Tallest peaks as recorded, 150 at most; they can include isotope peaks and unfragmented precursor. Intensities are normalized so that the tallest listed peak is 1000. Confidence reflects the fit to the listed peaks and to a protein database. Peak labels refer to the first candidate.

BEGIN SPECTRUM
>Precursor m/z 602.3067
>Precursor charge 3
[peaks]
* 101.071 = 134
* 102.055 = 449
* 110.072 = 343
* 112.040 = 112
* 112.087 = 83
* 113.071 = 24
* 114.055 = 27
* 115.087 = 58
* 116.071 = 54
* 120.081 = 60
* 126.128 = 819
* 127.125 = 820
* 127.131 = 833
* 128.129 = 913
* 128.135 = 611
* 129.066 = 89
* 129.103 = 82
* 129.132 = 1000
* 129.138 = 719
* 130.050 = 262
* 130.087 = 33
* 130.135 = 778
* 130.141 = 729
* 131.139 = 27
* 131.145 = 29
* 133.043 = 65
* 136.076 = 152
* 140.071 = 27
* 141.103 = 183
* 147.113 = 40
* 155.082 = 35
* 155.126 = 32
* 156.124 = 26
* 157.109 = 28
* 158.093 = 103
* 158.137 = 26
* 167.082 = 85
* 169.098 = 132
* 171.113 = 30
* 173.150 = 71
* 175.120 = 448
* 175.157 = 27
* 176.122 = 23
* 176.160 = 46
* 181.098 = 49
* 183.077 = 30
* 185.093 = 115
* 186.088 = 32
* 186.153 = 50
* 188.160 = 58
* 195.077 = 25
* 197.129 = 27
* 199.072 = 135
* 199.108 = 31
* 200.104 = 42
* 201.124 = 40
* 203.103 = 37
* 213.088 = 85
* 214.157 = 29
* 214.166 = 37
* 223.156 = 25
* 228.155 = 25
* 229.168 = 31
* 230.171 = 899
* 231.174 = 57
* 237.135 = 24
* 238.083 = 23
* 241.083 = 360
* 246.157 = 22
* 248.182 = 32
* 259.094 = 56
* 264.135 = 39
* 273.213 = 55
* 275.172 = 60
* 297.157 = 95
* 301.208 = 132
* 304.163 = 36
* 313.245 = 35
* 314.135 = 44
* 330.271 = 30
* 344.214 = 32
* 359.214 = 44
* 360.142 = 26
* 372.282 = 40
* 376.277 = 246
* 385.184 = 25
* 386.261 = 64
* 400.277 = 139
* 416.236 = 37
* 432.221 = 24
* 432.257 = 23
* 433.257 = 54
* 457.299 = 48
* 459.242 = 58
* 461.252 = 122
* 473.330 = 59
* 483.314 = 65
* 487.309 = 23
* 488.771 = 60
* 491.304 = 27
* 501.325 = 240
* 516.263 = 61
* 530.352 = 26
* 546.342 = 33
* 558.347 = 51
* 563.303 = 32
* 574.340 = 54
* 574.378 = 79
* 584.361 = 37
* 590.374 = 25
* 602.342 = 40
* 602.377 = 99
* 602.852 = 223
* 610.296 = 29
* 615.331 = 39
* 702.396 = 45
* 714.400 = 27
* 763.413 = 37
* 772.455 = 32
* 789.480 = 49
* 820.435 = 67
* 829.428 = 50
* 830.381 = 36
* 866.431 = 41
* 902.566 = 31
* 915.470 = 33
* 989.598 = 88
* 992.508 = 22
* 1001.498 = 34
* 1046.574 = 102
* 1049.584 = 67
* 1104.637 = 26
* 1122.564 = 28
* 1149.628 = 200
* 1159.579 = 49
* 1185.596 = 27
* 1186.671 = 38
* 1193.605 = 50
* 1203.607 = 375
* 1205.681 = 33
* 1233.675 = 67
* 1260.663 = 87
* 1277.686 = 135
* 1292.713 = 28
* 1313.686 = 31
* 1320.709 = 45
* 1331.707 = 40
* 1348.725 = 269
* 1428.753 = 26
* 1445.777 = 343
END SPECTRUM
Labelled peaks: 175.12 = y1, 304.16 = y2, 432.22 = y3, 789.48 = y4, 902.57 = y5, 989.60 = y6, 1149.63 = y7, 1277.69 = y8, 1348.73 = y9, 1445.78 = y10, 259.09 = b2, 360.14 = b3, 157.11 = y1-H2O, 158.09 = y1-NH3, 772.46 = y4-NH3, 1260.66 = y8-NH3, 1331.71 = y9-NH3, 1428.75 = y10-NH3, 829.43 = y12-H2O++, 241.08 = b2-H2O, 102.06 = a1, 297.16 = internal PAQ, 101.07 = Imm-Q, 112.09 = Imm-R-NH3, 133.04 = Imm-C(cam), 230.17 = whole tag, 126.13 = reporter, 127.13 = reporter, 127.13 = reporter, 128.13 = reporter, 128.14 = reporter, 129.13 = reporter, 129.14 = reporter, 130.14 = reporter, 130.14 = reporter, 131.14 = reporter, 131.15 = reporter, 176.12 = y1 isotope, 231.17 = whole tag isotope
Suggested sequence: [Acetyl]-SETPAQC[Carbamidomethyl]SIK[TMT6plex]QER
Confidence in the match: 99%
Could also be: none in contention
Modified residues: acetylation on the N-terminus, carbamidomethylation on C7 and a TMT 6/10/11-plex tag on K10; Share of listed intensity explained: 62%; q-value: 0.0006; Taxon: Homo sapiens; Neutral mass: 1803.898 Da; Stretches of unproven order: S1-E2

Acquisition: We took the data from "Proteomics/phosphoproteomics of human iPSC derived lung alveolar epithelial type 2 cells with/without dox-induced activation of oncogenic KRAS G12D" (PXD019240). Material from Homo sapiens was analysed. Conditions of this sample: strain: iPSC line with NKX2-1 GFP and SFTPC tdTomato reporters; material: iPSC-derived alveolar epithelial type 2 cells; genotype: doxycycline-inducible KRAS G12D in AAVS1; extract: whole proteome; tmt mix: doxycycline vs vehicle. Proteolysis was carried out with trypsin. Analysis was carried out on Q Exactive HF-X. Multiply charged fragments may be listed at their singly charged m/z, since the data were charge-deconvoluted.